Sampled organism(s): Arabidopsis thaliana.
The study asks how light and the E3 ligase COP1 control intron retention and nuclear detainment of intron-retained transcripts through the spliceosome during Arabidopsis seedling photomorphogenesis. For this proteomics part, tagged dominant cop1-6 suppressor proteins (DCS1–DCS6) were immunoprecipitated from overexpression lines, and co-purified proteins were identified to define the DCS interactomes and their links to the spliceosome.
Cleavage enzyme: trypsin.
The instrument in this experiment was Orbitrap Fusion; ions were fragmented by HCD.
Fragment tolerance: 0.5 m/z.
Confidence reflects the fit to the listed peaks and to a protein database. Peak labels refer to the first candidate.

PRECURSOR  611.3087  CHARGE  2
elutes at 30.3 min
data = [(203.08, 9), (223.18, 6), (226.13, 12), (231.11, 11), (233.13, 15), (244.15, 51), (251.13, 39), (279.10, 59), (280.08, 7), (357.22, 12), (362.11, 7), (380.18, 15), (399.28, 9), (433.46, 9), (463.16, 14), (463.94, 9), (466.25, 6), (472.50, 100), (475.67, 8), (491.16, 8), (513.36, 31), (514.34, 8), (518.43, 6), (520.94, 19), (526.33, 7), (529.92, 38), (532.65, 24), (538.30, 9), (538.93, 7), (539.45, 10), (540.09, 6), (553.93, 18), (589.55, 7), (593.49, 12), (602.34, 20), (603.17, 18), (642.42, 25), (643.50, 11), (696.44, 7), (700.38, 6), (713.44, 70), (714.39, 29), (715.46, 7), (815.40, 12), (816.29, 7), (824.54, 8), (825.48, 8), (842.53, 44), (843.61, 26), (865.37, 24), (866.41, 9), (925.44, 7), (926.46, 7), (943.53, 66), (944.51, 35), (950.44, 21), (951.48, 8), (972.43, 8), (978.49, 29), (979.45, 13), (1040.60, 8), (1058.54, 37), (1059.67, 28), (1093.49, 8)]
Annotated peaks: 244.15 y2 +PK | 357.22 y3 +L | 513.36 y4 +R | 642.42 y5 +E | 713.44 y6 +A | 842.53 y7 +E | 943.53 y8 +T | 472.50 y8^2+ | 1058.54 y9 +D | 529.92 y9^2+ | 279.10 b2 +YD | 380.18 b3 +T | 865.37 b7 | 978.49 b8 +L | 538.30 b9^2+ +P | 226.13 y2-H2O | 696.44 y6-NH3 | 825.48 y7-NH3 | 925.44 y8-H2O | 520.94 y9-H2O^2+ | 362.11 b3-H2O | 491.16 b4-H2O | 251.13 a2 | 950.44 a8 | 602.34 parent-H2O^2+ | 514.34 y4 isotope | 643.50 y5 isotope | 714.39 y6 isotope | 843.61 y7 isotope | 866.41 b7 isotope | 944.51 y8 isotope | 979.45 b8 isotope | 1059.67 y9 isotope
Candidate: YDTEAERLPK, 0.99
Chemical formula: C53H84N14O19 | Theoretical neutral mass: 1220.6037 Da | Share of listed intensity explained: 76% | Backbone bonds with an ion: 9 of 9